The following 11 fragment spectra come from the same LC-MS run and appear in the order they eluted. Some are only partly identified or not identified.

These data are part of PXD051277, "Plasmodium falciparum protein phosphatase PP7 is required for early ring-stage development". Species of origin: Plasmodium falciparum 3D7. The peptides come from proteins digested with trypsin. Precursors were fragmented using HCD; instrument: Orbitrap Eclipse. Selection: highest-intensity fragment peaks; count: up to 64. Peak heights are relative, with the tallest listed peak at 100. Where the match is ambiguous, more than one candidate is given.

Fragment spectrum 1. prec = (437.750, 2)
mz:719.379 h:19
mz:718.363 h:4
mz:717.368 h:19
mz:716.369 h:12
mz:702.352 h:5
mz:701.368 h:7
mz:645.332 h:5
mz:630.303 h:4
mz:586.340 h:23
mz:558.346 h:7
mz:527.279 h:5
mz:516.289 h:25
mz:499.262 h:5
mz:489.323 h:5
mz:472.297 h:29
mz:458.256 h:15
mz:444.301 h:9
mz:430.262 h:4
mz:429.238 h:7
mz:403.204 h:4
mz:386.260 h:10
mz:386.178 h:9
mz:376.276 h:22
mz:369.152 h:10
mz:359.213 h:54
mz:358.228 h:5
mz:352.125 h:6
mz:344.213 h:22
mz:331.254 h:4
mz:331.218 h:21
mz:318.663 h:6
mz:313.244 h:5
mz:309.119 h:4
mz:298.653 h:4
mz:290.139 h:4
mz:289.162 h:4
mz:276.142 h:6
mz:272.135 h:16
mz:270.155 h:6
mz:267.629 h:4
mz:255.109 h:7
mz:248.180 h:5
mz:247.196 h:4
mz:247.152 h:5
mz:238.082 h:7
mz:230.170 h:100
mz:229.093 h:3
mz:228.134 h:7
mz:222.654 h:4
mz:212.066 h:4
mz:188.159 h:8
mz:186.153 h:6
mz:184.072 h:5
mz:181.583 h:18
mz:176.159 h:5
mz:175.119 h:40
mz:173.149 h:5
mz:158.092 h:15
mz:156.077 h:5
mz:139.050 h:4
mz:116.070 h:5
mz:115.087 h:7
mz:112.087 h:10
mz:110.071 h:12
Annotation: -
Potential peptides: no peptide assigned
Precursor neutral mass: 873.485 Da

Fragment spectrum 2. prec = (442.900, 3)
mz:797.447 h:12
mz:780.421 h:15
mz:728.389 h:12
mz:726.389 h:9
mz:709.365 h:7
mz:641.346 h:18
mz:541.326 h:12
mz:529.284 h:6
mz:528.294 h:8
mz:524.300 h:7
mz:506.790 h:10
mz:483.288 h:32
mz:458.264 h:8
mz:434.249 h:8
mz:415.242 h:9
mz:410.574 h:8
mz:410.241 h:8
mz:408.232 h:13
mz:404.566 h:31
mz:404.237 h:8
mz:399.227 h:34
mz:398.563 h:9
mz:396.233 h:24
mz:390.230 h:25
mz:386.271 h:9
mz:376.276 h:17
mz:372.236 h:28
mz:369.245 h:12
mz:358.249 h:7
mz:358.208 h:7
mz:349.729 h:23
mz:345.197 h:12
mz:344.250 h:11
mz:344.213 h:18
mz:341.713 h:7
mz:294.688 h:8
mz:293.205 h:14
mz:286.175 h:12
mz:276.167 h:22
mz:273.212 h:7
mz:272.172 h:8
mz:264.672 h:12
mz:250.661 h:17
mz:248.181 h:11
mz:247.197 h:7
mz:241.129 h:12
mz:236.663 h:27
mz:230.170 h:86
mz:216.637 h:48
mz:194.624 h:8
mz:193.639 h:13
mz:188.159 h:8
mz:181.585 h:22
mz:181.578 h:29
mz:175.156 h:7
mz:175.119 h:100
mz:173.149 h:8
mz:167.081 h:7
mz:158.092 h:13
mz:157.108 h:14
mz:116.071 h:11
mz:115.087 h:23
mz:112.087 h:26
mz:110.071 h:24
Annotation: 175.119 [y1]; 216.637 [y3++]; 386.271 [b1]; 193.639 [b1++]; 250.661 [b2++]; 157.108 [y1-H2O]; 158.092 [y1-NH3]; 415.242 [y3-NH3]; 529.284 [y4-H2O]; 483.288 [b2-NH3]; 341.713 [b4-H3PO4++]; 797.447 [b5-H3PO4]; 399.227 [b5-H3PO4++]; 410.241 [p-H3PO4+++]; 112.087 [R-NH3 immonium]; 230.170 [intact tag]; 410.574 [p-H3PO4+++ isotope]
Potential peptides:
1. (+229.16)-RNLS(+79.97)DTRR [65%]
Precursor neutral mass: 1325.678 Da

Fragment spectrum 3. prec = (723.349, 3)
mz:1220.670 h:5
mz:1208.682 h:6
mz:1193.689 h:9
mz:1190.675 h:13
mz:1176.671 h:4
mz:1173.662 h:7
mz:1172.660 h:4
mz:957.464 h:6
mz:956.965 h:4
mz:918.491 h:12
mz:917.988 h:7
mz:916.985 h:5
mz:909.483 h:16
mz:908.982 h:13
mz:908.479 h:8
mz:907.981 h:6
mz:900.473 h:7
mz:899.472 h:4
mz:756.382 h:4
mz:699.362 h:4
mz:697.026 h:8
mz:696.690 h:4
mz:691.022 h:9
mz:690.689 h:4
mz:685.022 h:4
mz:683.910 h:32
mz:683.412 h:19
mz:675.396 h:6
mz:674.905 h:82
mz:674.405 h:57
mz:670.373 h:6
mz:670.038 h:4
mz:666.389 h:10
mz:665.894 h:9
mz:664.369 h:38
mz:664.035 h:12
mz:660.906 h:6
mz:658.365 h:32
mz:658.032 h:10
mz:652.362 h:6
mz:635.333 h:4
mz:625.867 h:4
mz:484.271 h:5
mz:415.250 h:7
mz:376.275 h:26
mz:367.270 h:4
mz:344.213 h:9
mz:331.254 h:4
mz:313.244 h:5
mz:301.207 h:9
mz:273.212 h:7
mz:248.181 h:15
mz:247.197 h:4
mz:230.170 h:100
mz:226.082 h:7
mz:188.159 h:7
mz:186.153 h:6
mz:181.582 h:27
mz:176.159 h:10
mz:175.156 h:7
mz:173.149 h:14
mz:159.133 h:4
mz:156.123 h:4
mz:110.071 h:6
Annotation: 376.275 [y1]; 367.270 [y2++]; 301.207 [b1]; 415.250 [b2]; 484.271 [b3-H3PO4]; 273.212 [a1]; 690.689 [p-H3PO4+++]; 230.170 [intact tag]; 691.022 [p-H3PO4+++ isotope]
Potential peptides:
1. (+229.16)-ANS(+79.97)SNS(+79.97)QNNEK(+229.16)K(+229.16) [25%]
2. (+229.16)-ANS(+79.97)S(+79.97)NSQNNEK(+229.16)K(+229.16) [20%]
3. (+229.16)-ANSS(+79.97)NS(+79.97)QNNEK(+229.16)K(+229.16) [5%]
Too few site-determining ions to place the modification firmly.
Precursor neutral mass: 2167.025 Da

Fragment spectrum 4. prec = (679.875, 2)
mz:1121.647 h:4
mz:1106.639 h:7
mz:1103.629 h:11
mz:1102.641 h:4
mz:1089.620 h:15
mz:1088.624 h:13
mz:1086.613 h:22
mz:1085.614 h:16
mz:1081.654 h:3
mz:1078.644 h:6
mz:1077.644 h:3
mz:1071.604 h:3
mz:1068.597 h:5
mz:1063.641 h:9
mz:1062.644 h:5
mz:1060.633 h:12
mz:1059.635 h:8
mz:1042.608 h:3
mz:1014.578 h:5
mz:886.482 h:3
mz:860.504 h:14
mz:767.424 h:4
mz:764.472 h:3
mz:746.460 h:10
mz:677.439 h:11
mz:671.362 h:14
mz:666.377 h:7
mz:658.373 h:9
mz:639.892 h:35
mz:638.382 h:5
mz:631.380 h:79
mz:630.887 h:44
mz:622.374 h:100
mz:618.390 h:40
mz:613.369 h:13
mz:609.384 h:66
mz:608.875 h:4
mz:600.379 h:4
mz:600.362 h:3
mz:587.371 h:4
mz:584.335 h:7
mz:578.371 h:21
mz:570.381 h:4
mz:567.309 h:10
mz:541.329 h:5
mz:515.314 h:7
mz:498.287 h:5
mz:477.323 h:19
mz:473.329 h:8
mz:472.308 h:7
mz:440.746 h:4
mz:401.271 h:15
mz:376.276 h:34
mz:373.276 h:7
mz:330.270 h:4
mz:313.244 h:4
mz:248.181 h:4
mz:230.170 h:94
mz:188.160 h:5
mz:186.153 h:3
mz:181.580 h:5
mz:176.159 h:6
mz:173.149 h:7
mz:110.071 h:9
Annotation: 376.276 [y1]; 473.329 [y2]; 587.371 [y3]; 886.482 [y6]; 671.362 [p-NH3++]; 230.170 [intact tag]
Potential peptides:
1. (+229.16)-NENANNPK(+229.16) [40%]
Precursor neutral mass: 1357.735 Da

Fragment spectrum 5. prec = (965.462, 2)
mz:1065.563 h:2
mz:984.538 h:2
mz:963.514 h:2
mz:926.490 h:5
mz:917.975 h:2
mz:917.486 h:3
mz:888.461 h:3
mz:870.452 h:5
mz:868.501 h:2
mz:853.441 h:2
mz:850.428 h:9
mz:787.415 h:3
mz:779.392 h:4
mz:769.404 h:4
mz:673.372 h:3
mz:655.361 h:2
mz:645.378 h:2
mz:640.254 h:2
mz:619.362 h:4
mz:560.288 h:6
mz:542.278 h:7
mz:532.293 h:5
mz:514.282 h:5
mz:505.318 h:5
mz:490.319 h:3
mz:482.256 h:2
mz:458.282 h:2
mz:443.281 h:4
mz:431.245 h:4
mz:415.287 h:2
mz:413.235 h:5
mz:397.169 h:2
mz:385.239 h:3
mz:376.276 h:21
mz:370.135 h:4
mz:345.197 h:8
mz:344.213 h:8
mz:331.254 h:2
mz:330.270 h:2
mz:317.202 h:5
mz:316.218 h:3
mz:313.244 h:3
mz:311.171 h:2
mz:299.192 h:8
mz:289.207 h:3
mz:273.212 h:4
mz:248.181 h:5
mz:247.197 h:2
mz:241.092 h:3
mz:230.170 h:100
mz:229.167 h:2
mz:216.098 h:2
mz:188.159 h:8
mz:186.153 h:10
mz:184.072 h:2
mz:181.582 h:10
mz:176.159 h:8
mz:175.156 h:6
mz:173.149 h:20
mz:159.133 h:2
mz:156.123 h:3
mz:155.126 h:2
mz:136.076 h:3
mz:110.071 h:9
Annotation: -
Potential peptides: unknown
Precursor neutral mass: 1928.909 Da

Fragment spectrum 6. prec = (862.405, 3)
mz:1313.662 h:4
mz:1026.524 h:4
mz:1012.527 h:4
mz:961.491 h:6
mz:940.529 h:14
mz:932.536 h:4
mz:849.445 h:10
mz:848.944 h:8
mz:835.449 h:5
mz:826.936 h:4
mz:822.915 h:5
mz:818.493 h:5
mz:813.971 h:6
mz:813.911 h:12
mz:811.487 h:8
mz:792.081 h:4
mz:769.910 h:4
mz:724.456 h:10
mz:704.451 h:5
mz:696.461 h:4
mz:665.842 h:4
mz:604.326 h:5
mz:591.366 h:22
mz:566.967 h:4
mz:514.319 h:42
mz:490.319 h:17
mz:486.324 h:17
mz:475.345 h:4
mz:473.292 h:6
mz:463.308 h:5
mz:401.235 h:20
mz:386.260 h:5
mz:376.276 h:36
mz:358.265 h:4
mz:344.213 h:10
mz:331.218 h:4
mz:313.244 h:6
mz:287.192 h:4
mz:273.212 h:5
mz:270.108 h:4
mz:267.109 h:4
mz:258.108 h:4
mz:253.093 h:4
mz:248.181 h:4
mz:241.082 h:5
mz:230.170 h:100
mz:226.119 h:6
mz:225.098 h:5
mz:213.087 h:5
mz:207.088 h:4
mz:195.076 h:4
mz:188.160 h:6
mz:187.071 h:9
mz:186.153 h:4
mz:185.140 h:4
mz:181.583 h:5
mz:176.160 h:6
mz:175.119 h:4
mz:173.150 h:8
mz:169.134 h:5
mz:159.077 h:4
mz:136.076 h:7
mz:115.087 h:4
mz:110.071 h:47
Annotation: 376.276 [y1]; 490.319 [y2]; 287.192 [b1]; 401.235 [b2]; 514.319 [b3]; 724.456 [b5]; 358.265 [y1-H2O]; 473.292 [y2-NH3]; 486.324 [a3]; 696.461 [a5]; 136.076 [Y immonium]; 230.170 [intact tag]
Potential peptides:
1. (+229.16)-GNIPIT(+79.97)Y(+79.97)LC(+57.02)M(+15.99)GQDNINK(+229.16) [55%]
Precursor neutral mass: 2584.193 Da

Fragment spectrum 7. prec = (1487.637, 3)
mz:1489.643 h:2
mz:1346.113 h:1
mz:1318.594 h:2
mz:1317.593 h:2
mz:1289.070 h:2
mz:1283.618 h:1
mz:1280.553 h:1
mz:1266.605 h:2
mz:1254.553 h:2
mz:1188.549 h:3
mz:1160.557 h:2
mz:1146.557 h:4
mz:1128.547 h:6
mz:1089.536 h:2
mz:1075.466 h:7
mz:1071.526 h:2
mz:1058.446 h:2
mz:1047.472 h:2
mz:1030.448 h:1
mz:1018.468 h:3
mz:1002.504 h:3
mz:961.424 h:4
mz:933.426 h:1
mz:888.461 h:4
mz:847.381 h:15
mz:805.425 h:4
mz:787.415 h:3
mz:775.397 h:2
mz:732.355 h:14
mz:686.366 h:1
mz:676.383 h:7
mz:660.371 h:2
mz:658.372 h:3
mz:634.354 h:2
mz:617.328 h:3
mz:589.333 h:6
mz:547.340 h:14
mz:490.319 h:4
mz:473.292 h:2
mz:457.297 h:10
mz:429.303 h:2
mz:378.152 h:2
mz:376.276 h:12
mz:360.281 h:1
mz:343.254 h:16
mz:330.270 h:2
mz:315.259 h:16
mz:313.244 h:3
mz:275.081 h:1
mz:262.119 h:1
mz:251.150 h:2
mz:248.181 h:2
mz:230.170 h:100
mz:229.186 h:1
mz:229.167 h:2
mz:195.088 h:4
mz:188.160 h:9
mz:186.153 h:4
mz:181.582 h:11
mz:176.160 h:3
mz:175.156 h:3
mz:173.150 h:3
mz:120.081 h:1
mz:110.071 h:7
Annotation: -
Potential peptides: unidentified
Precursor neutral mass: 4459.889 Da

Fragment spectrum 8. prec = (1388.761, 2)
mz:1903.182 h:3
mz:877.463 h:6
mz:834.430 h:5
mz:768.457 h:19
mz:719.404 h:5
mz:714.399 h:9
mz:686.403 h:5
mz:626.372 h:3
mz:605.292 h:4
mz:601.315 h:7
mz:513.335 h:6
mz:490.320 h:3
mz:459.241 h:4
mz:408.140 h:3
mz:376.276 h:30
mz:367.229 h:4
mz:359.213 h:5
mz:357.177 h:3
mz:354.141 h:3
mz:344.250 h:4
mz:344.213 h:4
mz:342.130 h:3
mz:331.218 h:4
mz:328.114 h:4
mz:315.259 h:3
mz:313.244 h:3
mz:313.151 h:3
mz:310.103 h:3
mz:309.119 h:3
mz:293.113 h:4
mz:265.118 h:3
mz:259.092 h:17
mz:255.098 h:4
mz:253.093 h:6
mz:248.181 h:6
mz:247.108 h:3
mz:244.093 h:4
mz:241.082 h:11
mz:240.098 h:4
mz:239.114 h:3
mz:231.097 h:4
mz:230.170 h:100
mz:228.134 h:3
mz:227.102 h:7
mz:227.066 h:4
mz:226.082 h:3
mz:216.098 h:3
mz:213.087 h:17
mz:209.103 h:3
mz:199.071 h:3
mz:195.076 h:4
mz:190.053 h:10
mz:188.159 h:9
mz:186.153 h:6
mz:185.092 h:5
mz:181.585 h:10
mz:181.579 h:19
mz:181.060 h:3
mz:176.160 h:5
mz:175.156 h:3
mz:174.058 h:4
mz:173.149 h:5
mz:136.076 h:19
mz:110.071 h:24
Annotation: -
Potential peptides: no peptide assigned
Precursor neutral mass: 2775.507 Da

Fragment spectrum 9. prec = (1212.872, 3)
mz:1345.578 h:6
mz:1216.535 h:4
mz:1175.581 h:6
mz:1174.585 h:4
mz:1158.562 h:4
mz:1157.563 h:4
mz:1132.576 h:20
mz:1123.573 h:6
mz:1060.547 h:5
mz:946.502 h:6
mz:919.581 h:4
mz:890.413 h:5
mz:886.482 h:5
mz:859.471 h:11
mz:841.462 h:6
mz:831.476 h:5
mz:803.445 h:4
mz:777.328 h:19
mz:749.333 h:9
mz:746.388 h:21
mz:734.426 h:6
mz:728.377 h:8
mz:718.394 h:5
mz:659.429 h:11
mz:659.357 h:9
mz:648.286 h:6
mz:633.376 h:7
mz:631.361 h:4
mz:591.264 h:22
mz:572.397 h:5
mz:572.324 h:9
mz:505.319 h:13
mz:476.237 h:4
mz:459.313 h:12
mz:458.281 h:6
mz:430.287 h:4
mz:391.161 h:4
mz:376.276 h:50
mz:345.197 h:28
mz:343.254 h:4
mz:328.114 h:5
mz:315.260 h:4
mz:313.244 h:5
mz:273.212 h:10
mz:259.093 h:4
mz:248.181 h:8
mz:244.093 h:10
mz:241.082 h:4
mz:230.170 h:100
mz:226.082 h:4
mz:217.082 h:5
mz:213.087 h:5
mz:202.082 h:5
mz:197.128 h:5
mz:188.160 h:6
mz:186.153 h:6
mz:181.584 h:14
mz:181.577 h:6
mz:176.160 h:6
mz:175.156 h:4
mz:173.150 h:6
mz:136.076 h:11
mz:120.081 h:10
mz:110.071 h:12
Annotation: -
Potential peptides: not identified
Precursor neutral mass: 3635.594 Da

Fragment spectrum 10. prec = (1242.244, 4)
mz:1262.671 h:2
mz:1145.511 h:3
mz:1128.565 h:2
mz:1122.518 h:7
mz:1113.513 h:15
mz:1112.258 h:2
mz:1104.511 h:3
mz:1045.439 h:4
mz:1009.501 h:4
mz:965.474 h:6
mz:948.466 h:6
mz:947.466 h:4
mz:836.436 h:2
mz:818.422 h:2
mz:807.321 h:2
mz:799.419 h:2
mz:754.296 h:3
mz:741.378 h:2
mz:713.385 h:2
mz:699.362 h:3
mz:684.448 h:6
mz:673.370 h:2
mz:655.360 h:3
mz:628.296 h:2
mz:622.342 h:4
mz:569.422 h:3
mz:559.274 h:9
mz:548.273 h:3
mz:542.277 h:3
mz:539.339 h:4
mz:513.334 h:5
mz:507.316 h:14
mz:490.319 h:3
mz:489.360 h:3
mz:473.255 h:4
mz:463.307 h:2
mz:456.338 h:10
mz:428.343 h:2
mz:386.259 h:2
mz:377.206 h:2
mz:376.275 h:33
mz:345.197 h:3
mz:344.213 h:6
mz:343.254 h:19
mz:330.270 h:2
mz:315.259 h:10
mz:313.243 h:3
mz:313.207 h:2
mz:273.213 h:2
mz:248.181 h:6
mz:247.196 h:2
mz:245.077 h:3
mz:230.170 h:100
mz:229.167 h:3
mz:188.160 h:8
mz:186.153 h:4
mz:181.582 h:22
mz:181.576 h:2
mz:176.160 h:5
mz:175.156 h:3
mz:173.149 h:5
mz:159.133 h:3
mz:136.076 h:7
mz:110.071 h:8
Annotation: -
Potential peptides: not identified
Precursor neutral mass: 4964.947 Da

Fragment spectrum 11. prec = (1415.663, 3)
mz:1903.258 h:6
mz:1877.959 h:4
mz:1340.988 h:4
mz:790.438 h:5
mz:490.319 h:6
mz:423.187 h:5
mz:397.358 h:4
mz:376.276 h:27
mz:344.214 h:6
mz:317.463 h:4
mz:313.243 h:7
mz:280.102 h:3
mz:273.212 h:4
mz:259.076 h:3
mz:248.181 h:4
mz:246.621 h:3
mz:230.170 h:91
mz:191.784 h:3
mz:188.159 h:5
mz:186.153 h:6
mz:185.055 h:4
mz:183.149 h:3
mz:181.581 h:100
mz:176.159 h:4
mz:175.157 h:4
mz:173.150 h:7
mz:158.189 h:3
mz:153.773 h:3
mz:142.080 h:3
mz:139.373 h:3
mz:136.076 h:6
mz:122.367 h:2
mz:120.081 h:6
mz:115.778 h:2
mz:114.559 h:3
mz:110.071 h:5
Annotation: -
Potential peptides: no reliable match
Precursor neutral mass: 4243.967 Da